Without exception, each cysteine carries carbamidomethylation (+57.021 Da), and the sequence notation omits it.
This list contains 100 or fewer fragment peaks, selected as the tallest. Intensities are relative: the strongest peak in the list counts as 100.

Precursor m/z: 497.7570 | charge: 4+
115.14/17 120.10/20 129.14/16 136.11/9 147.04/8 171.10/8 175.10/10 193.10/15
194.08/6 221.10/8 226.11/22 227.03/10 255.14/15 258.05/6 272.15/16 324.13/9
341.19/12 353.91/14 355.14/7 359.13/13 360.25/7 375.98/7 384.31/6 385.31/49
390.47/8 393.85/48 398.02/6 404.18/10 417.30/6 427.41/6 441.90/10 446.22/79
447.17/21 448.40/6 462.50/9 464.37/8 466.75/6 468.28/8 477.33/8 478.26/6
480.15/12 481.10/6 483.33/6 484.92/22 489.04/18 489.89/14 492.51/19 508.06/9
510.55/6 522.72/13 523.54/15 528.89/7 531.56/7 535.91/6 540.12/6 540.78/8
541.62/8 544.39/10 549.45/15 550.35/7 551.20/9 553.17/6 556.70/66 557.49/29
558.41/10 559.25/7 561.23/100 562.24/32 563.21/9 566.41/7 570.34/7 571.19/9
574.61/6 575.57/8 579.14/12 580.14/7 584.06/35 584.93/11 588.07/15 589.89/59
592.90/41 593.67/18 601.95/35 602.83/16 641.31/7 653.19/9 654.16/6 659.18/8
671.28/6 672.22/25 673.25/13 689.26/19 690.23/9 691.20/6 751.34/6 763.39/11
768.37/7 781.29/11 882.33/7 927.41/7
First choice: KPEKPLFSSTSPQDSSPR - 99%
Mods: none; Molecular formula: C86H138N24O30; Precursor error: -1.1 ppm; Share of listed intensity explained: 40%; Cleavages seen: 11 of 17; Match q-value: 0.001; Measured neutral mass: 1986.999 Da; Order taken from the database: K1-P2, E3-K4, P5-S8, T10-S11
Ion assignments: y_5 = 561.23, y_4 = 446.22, y_7++ = 393.85, b_11-H2O++ = 592.90, b_11++ = 601.95, y_5 isotope = 562.24, y_6-NH3 = 672.22, b_2 = 226.11, y_4 isotope = 447.17, immonium F = 120.10, y_6 = 689.26, y_2 = 272.15, b_10-H2O++ = 549.45, y_2-NH3 = 255.14, y_3 = 359.13, y_6-NH3 isotope = 673.25, y_3-H2O = 341.19, y_1 = 175.10, y_6 isotope = 690.23, b_9++ = 508.06, b_8++ = 464.37, b_8 = 927.41, y_7-H2O = 768.37, b_4 = 483.33, y_6-H2O = 671.28

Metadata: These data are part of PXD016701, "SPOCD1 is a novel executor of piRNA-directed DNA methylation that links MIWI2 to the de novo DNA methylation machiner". This one is from Mus musculus. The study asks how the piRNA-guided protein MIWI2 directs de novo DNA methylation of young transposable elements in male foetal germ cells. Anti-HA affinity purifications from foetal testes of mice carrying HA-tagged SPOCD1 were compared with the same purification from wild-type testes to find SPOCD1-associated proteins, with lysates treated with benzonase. Sample details: material: foetal testis; time: embryonic day 16.5; genotype: Spocd1 HA-tagged (Spocd1HA/+); treatment: benzonase; extract: anti-HA immunoprecipitation. Peptides were produced with trypsin as the protease. Instrument: Orbitrap Fusion Lumos; fragmentation: HCD. Fragment masses are of low resolution, good to about 0.5 m/z.